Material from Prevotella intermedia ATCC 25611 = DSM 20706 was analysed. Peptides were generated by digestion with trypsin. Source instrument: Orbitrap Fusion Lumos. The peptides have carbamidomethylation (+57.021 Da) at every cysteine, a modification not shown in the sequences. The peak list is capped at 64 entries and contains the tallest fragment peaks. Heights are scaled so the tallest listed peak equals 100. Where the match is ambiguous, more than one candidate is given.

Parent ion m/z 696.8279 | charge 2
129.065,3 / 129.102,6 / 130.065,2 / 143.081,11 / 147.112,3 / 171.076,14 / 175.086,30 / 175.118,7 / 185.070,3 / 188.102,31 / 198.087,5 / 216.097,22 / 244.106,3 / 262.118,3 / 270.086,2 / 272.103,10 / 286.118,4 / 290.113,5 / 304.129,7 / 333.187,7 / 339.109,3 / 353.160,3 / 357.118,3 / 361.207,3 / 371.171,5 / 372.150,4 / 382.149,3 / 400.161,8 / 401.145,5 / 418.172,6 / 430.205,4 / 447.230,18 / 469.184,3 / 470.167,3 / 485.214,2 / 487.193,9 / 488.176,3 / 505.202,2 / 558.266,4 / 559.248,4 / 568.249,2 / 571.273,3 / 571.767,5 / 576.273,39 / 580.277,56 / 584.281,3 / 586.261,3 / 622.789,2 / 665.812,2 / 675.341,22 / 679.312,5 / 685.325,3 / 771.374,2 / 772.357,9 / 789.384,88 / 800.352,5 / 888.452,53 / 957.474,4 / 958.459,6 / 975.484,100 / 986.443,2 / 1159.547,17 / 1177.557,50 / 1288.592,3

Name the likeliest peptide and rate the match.
NTW[Oxidation]SVNVENGTR - good

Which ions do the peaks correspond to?
y1 175.118; y3 333.187; y4 447.230; y5 576.273; y6 675.341; y7 789.384; y8 888.452; y9 975.484; y10 1177.557; b2 216.097; b3 418.172; b4 505.202; y4-NH3 430.205; y5-H2O 558.266; y5-NH3 559.248; y7-H2O 771.374; y7-NH3 772.357; y9-H2O 957.474; y9-NH3 958.459; y10-H2O 1159.547; y10-H2O²⁺ 580.277; b2-H2O 198.087; b3-H2O 400.161; b3-NH3 401.145; b4-H2O 487.193; b4-NH3 488.176; b5-H2O 586.261; b7-NH3 800.352; a2 188.102; W[Oxidation]S-CO internal 262.118; W[Oxidation]S-H2O internal 272.103; TW[Oxidation]-H2O internal 286.118; W[Oxidation]S internal 290.113; TW[Oxidation] internal 304.129

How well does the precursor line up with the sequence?
The deviation from the calculated m/z of 696.8288 is -1.2 ppm.

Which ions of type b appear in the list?
b2, b3 and b4.

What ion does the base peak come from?
Ion: y9. m/z: 975.484. Corresponds to the last 9 residues (SVNVENGTR), charge 1+.

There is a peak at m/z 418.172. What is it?
At m/z 418.172 the ion is b3, which denotes the first 3 residues (NTW), charge 1+.